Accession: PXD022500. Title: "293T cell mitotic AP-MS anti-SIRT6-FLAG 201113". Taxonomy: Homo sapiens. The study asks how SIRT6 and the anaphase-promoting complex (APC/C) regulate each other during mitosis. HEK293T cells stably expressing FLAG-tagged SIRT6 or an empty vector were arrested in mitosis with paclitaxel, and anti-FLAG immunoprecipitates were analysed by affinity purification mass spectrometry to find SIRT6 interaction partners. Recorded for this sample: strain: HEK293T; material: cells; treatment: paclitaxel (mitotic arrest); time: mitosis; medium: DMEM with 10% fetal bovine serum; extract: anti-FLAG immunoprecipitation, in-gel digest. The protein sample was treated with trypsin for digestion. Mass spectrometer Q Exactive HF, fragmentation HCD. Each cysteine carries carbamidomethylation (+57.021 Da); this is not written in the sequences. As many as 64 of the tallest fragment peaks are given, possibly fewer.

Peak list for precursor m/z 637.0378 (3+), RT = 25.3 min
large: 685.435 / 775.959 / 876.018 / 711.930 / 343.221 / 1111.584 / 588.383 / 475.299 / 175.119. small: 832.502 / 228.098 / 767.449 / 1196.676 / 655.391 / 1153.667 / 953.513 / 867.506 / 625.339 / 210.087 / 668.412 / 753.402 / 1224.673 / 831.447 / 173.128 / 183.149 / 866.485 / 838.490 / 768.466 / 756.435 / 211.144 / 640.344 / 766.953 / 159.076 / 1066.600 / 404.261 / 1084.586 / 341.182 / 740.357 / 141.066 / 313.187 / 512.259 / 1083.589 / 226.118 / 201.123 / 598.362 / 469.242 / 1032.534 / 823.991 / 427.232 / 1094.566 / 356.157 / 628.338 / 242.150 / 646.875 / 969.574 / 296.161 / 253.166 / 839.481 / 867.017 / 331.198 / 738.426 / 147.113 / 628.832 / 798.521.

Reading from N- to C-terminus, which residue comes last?
Arginine, i.e. R.

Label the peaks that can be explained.
y_1 +R 175.119
y_3 +TK 404.261
y_4 +A 475.299
y_5 +L 588.383
y_6 +P 685.435
y_6++ 343.221
y_7 +L 798.521
y_11 1153.667
y_12++ +R 655.391
y_13++ +I 711.930
y_14++ +Q 775.959
y_15++ +L 832.502
y_16++ +S 876.018
b_2 +GT 159.076
b_7 756.435
b_11 1111.584
b_12 +L 1224.673
y_6-NH3 668.412
y_12-NH3++ 646.875
y_14-H2O++ 766.953
y_14-NH3++ 767.449
y_15-NH3++ 823.991
y_16-H2O++ 867.017
y_16-NH3++ 867.506
b_2-H2O 141.066
b_3-H2O 228.098
b_4-H2O 341.182
b_5-H2O 469.242
b_7-H2O 738.426
b_11-NH3 1094.566
a_11 1083.589
a_12 1196.676
SL-CO internal 173.128
LP-CO internal 183.149
SL internal 201.123
LP internal 211.144
LQ internal 242.150
PSGN internal 356.157
a_11 M+1 1084.586

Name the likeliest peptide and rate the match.
GTSLQIRPSGNLPLATKR
How sure: 99%